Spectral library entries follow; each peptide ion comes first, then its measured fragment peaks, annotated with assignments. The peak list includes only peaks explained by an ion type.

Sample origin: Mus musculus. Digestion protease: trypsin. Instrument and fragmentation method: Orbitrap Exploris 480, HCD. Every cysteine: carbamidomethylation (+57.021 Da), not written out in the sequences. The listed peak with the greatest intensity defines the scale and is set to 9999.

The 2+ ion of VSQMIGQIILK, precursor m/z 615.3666
```text
129.10(9726) (y_1-H2O)
130.09(6286) (y_1-NH3)
147.11(9999) (y_1)
159.11(2192) (a_2)
169.10(1670) (b_2-H2O)
187.11(3065) (b_2)
260.20(5662) (y_2)
297.16(4390) (b_3-H2O)
299.17(5540) (internal-IGQ)
315.17(2721) (b_3)
347.14(1973) (internal-SQM)
373.28(2255) (y_3)
384.26(1224) (y_7-NH3^2)
412.26(3686) (internal-IGQI)
430.21(1247) (internal-QMIG)
486.37(1508) (y_4)
671.45(9137) (y_6)
784.54(5613) (y_7)
915.57(5263) (y_8)
1026.60(1120) (y_9-NH3)
```
Confidence: high

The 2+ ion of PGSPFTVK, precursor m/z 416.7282
```text
120.08(5982) (immonium F)
127.09(2638) (a_2)
129.10(7199) (y_1-H2O)
130.09(6914) (y_1-NH3)
147.11(9999) (y_1)
155.08(6742) (b_2)
224.10(1015) (b_3-H2O)
242.11(3302) (b_3)
246.18(1900) (y_2)
328.16(3974) (internal-PFT-H2O)
339.16(773) (b_4)
346.18(3596) (internal-PFT)
347.23(2754) (y_3)
458.24(875) (a_5)
486.24(1182) (b_5)
494.29(895) (y_4)
569.27(1954) (b_6-H2O)
573.34(4643) (y_5-H2O)
591.35(5385) (y_5)
678.38(1855) (y_6)
717.38(1994) (y_7-H2O)
735.40(7281) (y_7)
```
Confidence: fairly high